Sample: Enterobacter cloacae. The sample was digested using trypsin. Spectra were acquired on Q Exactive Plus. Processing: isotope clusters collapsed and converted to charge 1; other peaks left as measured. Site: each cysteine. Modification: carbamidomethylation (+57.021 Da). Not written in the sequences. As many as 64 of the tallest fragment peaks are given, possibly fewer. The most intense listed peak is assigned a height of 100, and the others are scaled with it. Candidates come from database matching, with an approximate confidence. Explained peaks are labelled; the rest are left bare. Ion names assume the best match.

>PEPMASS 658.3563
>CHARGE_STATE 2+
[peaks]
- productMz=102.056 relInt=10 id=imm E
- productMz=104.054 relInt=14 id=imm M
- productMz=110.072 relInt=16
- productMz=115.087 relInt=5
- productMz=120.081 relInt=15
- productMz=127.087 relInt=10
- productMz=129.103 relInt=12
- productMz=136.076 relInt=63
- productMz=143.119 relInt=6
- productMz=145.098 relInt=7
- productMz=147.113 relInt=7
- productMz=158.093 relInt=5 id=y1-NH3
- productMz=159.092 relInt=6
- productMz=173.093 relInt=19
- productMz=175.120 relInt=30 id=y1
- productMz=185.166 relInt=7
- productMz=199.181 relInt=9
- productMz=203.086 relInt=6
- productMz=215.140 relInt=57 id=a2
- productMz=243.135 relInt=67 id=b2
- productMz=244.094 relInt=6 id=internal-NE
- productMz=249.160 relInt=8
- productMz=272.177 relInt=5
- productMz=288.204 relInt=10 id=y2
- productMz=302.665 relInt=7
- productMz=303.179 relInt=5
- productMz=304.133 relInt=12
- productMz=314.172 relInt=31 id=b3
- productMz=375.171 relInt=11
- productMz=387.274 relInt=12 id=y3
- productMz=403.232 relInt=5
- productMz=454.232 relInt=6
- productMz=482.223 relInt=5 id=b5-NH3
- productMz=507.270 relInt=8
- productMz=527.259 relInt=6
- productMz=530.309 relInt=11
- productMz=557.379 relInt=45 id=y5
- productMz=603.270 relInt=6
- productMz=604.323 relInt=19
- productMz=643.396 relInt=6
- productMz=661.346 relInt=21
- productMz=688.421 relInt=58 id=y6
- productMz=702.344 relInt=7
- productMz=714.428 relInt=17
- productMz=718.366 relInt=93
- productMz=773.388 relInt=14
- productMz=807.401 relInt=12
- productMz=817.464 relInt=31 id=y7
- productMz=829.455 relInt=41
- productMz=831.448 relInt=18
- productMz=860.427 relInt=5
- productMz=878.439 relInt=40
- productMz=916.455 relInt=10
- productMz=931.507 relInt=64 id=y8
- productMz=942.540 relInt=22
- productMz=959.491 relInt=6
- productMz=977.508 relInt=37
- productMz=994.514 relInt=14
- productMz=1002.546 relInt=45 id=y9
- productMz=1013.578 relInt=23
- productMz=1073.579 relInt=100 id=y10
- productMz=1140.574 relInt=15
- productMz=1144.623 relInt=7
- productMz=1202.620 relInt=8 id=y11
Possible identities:
1) LEAANEMGLVLR (prob. 99%)
PTMs: none
Calculated monoisotopic mass: 1314.6966 Da
Matched intensity: 46%
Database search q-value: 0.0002
Observed mass: 1314.698 Da
Order not fixed by the main ion series: G8-L9